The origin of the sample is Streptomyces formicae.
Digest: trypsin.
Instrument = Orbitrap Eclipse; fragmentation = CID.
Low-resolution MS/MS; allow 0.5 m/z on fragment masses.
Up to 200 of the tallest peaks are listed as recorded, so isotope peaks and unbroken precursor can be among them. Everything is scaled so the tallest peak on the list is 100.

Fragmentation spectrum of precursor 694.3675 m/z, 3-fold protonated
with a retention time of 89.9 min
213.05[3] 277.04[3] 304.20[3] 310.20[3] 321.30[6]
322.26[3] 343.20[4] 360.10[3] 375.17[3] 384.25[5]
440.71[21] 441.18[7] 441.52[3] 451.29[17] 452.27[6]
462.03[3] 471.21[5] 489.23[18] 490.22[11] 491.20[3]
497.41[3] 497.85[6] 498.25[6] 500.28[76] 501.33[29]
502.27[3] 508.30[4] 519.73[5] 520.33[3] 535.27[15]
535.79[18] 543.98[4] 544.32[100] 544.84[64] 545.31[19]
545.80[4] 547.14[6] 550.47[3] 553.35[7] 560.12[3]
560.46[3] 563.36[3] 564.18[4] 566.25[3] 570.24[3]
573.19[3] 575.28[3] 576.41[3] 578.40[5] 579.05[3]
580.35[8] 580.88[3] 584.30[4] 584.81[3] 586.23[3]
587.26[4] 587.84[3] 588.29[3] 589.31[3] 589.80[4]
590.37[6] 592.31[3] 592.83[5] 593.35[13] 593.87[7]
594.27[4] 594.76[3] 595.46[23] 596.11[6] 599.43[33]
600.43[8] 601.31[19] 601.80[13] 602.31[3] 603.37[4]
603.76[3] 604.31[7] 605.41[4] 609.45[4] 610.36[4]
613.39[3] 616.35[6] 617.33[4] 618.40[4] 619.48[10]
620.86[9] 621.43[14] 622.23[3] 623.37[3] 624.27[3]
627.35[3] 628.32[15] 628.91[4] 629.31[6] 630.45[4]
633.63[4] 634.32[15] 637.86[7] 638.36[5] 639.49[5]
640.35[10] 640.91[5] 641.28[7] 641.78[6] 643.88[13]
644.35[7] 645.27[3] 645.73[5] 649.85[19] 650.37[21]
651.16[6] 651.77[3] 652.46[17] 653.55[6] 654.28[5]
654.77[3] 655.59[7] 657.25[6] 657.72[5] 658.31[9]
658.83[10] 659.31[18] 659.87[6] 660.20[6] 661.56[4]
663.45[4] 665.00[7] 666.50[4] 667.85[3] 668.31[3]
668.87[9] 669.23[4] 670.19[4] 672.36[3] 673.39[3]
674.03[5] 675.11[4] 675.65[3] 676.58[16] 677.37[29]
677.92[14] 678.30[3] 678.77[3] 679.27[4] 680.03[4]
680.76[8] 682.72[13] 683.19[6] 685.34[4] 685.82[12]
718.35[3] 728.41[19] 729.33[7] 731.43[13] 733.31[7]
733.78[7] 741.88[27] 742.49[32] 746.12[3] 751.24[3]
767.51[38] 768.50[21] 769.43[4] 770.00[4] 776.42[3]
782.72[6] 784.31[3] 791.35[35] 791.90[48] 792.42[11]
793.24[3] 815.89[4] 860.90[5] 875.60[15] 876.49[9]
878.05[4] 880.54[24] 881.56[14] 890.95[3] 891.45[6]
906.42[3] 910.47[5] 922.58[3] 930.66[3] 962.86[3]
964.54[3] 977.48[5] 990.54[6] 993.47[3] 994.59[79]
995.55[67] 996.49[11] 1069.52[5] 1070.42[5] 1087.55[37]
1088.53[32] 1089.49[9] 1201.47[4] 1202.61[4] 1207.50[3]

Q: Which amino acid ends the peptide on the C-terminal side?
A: Arginine, written R.

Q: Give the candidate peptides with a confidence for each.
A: [+304.2071]-TFVDLNPDFEVPVER
Reliability: 99%

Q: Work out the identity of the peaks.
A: y(2) (304.20); y(4) (500.28); y(4) iso1 (501.33); b(2)-H2O or y(9)-H2O^2 (535.27); y(9)^2 (544.32); b(2) (553.35); y(5) (599.43); y(5) iso1 (600.43); y(10)^2 (601.31); b(3)-H2O (634.32); b(3) (652.46); b(3) iso1 (653.55); y(11)^2 (658.31); b(9)^2 (677.37); y(6) (728.41); y(6) iso1 (729.33); b(10)^2 (741.88); b(4) (767.51); b(4) iso1 (768.50); b(11)^2 (791.90); y(7) (875.60); y(7) iso1 (876.49); b(5) (880.54); b(5) iso1 (881.56); y(8) (990.54); b(6) (994.59); y(9) (1087.55)

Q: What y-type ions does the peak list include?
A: y2, y4, y5, y6, y7, y8, y9, y10 and y11.

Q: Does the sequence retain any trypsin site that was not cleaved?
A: It has none.